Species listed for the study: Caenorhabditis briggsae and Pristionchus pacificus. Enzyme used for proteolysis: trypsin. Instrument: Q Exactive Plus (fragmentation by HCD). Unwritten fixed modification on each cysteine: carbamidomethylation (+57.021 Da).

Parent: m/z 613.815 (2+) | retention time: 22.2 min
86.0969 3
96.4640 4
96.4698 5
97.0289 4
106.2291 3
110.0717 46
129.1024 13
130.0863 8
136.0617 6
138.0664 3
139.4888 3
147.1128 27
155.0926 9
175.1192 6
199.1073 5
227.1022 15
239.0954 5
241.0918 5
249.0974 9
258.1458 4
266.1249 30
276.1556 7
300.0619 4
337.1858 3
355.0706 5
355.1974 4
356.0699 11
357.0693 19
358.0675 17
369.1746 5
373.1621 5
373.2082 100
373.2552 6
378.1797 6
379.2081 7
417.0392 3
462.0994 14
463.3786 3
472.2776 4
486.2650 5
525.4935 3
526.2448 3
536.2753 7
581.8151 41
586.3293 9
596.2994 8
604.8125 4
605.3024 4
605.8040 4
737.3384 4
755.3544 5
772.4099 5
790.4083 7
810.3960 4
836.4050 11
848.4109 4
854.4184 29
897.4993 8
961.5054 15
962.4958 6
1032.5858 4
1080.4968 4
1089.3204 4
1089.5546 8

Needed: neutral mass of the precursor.
From (m/z − 1.00728) × 2 we get 1225.615 Da.

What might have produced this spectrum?
#1 HQIM[Oxidation]QTVPEK (confidence 0.99)

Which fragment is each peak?
imm(L/I): 86.0969
imm(H): 110.0717
y(1)-18: 129.1024
y(1)-17: 130.0863
y(1): 147.1128
int. PE-28: 199.1073
int. PE: 227.1022
b(2)-17: 249.0974
y(2)-18: 258.1458
b(2): 266.1249
y(2): 276.1556
y(3)-18: 355.1974
b(6)-18^2+: 369.1746
y(3): 373.2082
b(6)^2+: 378.1797
b(3): 379.2081
y(4): 472.2776
b(4): 526.2448
y(9)-18^2+: 536.2753
prec-64^2+: 581.8151
prec-18^2+: 604.8125
prec-17^2+: 605.3024
prec-17^2+ M+1: 605.8040
b(6)-18: 737.3384
b(6): 755.3544
b(7)-18: 836.4050
y(7): 848.4109
b(7): 854.4184
y(8)-64: 897.4993
y(8): 961.5054
y(9): 1089.5546

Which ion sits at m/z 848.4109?
The identity of the m/z 848.4109 peak is y(7): the last 7 residues (MQTVPEK), charge 1+.

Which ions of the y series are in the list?
y1, y2, y3, y4, y7, y8 and y9.

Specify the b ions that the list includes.
b2, b3, b4, b6 and b7.